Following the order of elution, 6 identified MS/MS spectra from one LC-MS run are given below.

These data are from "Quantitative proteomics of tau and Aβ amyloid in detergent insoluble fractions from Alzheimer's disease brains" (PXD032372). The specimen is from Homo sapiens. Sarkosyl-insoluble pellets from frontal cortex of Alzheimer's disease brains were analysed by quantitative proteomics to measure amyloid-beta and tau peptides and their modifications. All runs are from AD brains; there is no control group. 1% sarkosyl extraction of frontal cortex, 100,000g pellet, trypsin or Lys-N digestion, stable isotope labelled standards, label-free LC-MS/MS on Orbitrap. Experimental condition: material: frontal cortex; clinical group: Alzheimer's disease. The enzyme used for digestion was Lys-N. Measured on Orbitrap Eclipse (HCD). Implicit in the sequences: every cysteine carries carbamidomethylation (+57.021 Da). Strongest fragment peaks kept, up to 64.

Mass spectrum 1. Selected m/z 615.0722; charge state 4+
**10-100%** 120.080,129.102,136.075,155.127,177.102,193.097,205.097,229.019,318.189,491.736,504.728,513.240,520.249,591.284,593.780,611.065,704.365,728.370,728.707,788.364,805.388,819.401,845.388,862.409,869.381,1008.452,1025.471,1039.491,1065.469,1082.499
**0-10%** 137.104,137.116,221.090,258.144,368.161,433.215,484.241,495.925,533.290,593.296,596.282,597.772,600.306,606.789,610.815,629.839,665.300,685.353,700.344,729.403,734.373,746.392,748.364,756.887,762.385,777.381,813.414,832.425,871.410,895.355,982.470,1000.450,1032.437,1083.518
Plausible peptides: {"KERQEAEEAKEALLQASRDQK": "strong"}
Backbone bonds with an ion: 9 of 20
Assigned peaks:
| m/z | ion |
|---|---|
| 704.365 | y6 |
| 832.425 | y7 +Q |
| 629.839 | y11^2 |
| 729.403 | y13^2 +AK |
| 258.144 | b2 +KE |
| 871.410 | b7 |
| 1000.450 | b8 +E |
| 600.306 | b10^2 +AK |
| 700.344 | b12^2 +EA |
| 756.887 | b13^2 +L |
| 813.414 | b14^2 +L |
| 728.370 | b19^3 |
| 129.102 | y1-18 |
| 982.470 | b8-18 |
| 491.736 | b8-18^2 |
| 748.364 | b13-17^2 |
| 610.815 | parent-17^4 |
| 611.065 | parent-17^4 isotope |
| 728.707 | b19^3 isotope |

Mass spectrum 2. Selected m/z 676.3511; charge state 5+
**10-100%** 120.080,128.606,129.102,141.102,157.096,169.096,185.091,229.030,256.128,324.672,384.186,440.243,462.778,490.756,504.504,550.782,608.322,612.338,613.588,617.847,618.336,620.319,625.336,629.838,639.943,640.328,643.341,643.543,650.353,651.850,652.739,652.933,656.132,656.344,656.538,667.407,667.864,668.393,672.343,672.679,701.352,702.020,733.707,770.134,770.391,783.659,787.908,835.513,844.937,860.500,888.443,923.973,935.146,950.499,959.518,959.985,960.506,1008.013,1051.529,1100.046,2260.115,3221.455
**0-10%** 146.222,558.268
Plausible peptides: {"KVPSALAPASQEPSPAASAEADGKLIQDSRRET": "strong"}
Backbone bonds with an ion: 10 of 32
Assigned peaks:
| m/z | ion |
|---|---|
| 324.672 | y5^2 |
| 651.850 | y11^2 |
| 844.937 | y15^2 |
| 888.443 | y16^2 +S |
| 923.973 | y17^2 +A |
| 1008.013 | y19^2 +PA |
| 672.343 | y19^3 |
| 1051.529 | y20^2 +S |
| 701.352 | y20^3 |
| 1100.046 | y21^2 +P |
| 733.707 | y21^3 |
| 667.407 | b7 |
| 835.513 | b9 +PA |
| 550.782 | y9-17^2 |
| 643.341 | y11-17^2 |
| 629.838 | b13-18^2 |
| 256.128 | internal PSA |
| 384.186 | internal PASQ |
| 672.679 | y19^3 isotope |

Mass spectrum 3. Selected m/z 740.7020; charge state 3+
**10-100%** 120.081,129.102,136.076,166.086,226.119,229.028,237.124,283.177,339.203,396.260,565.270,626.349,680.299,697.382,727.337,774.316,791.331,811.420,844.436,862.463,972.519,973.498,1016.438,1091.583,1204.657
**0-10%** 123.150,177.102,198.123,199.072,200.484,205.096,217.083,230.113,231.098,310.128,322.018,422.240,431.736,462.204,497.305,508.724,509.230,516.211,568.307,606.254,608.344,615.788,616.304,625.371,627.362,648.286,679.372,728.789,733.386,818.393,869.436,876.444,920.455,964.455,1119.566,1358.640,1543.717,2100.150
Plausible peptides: {"KM[+15.9949]ADSGGQPQLTQPGKLTEAF": "strong"}
Backbone bonds with an ion: 9 of 20
Assigned peaks:
| m/z | ion |
|---|---|
| 166.086 | y1 +F |
| 237.124 | y2 +A |
| 862.463 | y8 |
| 431.736 | y8^2 |
| 1091.583 | y10 +TQ |
| 1204.657 | y11 +L |
| 462.204 | b4 |
| 606.254 | b6 +SG |
| 791.331 | b8 +GQ |
| 1016.438 | b10 +PQ |
| 508.724 | b10^2 |
| 565.270 | b11^2 +L |
| 615.788 | b12^2 +T |
| 1358.640 | b13 +Q |
| 972.519 | y9-18 |
| 973.498 | y9-17 |
| 964.455 | y19-17^2 |
| 283.177 | b3-64 |
| 727.337 | b8-64 |
| 774.316 | b8-17 |
| 198.123 | internal QP-28 |
| 226.119 | internal QP |
| 230.113 | internal TQ |
| 231.098 | internal TE |
| 339.203 | internal PQL |
| 396.260 | internal PGKL |
| 497.305 | internal PGKLT |
| 568.307 | internal PQLTQ |
| 626.349 | internal PGKLTE |
| 120.081 | immonium F |
| 509.230 | b10^2 isotope |

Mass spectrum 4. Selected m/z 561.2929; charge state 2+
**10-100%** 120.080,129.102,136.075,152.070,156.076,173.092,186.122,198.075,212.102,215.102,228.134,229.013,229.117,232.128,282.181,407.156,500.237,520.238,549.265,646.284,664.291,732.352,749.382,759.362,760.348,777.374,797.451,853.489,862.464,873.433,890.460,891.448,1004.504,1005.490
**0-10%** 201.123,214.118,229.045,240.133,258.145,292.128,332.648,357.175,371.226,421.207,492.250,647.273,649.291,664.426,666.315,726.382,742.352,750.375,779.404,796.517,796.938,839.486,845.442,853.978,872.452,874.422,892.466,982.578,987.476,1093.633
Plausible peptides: {"KEYQDLLNV": "very strong"}
Backbone bonds with an ion: 7 of 8
Assigned peaks:
| m/z | ion |
|---|---|
| 232.128 | y2 +NV |
| 258.145 | b2 +KE |
| 421.207 | b3 +Y |
| 549.265 | b4 +Q |
| 664.291 | b5 +D |
| 332.648 | b5^2 |
| 777.374 | b6 +L |
| 890.460 | b7 +L |
| 1004.504 | b8 +N |
| 214.118 | y2-18 |
| 215.102 | y2-17 |
| 240.133 | b2-18 |
| 646.284 | b5-18 |
| 647.273 | b5-17 |
| 759.362 | b6-18 |
| 760.348 | b6-17 |
| 872.452 | b7-18 |
| 873.433 | b7-17 |
| 987.476 | b8-17 |
| 749.382 | a6 |
| 862.464 | a7 |
| 201.123 | internal DL-28 |
| 228.134 | internal LN |
| 229.117 | internal DL |
| 292.128 | internal YQ |
| 357.175 | internal QDL |
| 407.156 | internal YQD |
| 520.238 | internal YQDL |
| 136.075 | immonium Y |

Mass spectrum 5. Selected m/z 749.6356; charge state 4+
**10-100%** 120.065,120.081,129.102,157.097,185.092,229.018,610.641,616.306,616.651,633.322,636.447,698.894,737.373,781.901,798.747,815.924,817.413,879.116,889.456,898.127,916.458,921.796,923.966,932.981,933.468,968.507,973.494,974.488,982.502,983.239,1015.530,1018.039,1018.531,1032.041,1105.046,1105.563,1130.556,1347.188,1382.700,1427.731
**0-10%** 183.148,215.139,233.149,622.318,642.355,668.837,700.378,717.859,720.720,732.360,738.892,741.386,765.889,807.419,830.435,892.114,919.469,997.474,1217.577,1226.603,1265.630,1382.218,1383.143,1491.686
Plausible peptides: {"KISEELTDVDSPLPHYRVEPSLEGALT": "strong"}
Backbone bonds with an ion: 12 of 26
Assigned peaks:
| m/z | ion |
|---|---|
| 120.065 | y1 +T |
| 233.149 | y2 +L |
| 732.360 | y20^3 |
| 700.378 | b6 |
| 916.458 | b8 +TD |
| 1015.530 | b9 +V |
| 1130.556 | b10 +D |
| 1217.577 | b11 +S |
| 1427.731 | b13 +PL |
| 1105.046 | b19^2 |
| 879.116 | b23^3 |
| 898.127 | b24^3 +G |
| 1382.218 | b25^2 +A |
| 921.796 | b25^3 |
| 215.139 | y2-18 |
| 982.502 | b17-17^2 |
| 1032.041 | b18-17^2 |

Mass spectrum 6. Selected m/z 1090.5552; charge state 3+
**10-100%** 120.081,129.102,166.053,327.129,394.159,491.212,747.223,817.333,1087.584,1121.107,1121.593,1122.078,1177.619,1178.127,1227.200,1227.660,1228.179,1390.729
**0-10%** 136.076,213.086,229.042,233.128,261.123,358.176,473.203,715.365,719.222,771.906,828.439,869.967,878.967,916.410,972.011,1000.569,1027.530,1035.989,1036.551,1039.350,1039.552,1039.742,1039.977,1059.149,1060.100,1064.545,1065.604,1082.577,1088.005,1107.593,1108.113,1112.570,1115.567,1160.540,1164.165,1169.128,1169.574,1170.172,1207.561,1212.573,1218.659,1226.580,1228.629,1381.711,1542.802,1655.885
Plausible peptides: {"KNFRNIQVDEANLLTWQGLIVPDNPPYD": "strong"}
Backbone bonds with an ion: 12 of 27
Assigned peaks:
| m/z | ion |
|---|---|
| 394.159 | y3 +PYD |
| 491.212 | y4 +P |
| 817.333 | y7 +PDN |
| 916.410 | y8 +V |
| 1000.569 | b8 |
| 715.365 | b12^2 |
| 1542.802 | b13 +L |
| 771.906 | b13^2 |
| 1655.885 | b14 +L |
| 828.439 | b14^2 |
| 878.967 | b15^2 +T |
| 972.011 | b16^2 +W |
| 1064.545 | b18^2 +QG |
| 1121.107 | b19^2 +L |
| 1177.619 | b20^2 +I |
| 473.203 | y4-18 |
| 869.967 | b15-18^2 |
| 1027.530 | b17-17^2 |
| 1112.570 | b19-17^2 |
| 1169.128 | b20-17^2 |
| 1218.659 | b21-17^2 |
| 1381.711 | b24-17^2 |
| 213.086 | internal PD |
| 233.128 | internal PY-28 |
| 261.123 | internal PY |
| 327.129 | internal PDN |
| 358.176 | internal PPY |
| 120.081 | immonium F |
| 136.076 | immonium Y |
| 1178.127 | b20^2 isotope |